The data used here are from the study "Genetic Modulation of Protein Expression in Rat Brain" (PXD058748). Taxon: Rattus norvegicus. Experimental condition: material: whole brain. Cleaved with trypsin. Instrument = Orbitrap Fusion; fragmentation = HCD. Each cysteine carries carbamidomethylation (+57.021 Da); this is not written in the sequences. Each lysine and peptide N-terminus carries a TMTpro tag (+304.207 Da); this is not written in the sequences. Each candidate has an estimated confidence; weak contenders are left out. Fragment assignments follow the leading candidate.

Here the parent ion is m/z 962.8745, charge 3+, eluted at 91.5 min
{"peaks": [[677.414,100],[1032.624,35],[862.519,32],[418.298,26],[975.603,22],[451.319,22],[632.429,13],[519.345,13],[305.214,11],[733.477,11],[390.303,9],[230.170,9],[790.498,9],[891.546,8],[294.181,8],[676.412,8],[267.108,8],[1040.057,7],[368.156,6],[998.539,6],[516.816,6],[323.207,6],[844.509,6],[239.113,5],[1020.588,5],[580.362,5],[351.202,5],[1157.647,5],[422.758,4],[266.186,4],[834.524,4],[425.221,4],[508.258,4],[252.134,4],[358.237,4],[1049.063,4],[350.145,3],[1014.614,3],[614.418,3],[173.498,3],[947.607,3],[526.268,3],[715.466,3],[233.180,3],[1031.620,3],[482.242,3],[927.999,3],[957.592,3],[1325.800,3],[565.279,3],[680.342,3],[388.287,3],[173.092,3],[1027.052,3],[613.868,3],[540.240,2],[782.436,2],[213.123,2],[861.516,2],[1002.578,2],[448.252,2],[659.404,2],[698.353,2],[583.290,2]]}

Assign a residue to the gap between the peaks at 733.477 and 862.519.
Difference 129.042, in line with glutamate (E) (residue mass 129.043).

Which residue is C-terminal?
Lysine, i.e. K.

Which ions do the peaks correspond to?
y1+ +K = 451.319, y2+ +E = 580.362, y3+ +P = 677.414, y4+ +I = 790.498, y5+ +T = 891.546, y6+ +E = 1020.588, y7+ +H = 1157.647, y14++ = 927.999, b1+ +I = 418.298, b2+ +T = 519.345, b3+ +L = 632.429, b4+ +T = 733.477, b5+ +E = 862.519, b6+ +I = 975.603, b7+ +G = 1032.624, b10+ +PPV = 1325.800, b16++ = 998.539, b17++ +T = 1049.063, y3-H2O+ = 659.404, y6-H2O+ = 1002.578, b3-H2O+ = 614.418, b4-H2O+ = 715.466, b5-H2O+ = 844.509, b6-H2O+ = 957.592, b7-H2O+ = 1014.614, b17-H2O++ = 1040.057, a1+ = 390.303, a5+ = 834.524, a6+ = 947.607, int TA = 173.092, int TH = 239.113, int GPP = 252.134, int HE = 267.108, int PPV = 294.181, int THE-H2O = 350.145, int GPPV = 351.202, int THE = 368.156, int PPVM = 425.221, int PPVMT = 526.268, cleaved tag = 305.214

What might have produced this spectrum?
ITLTEIGPPVMTATHETIPEK
Match confidence: confident, 99%
Could also be: -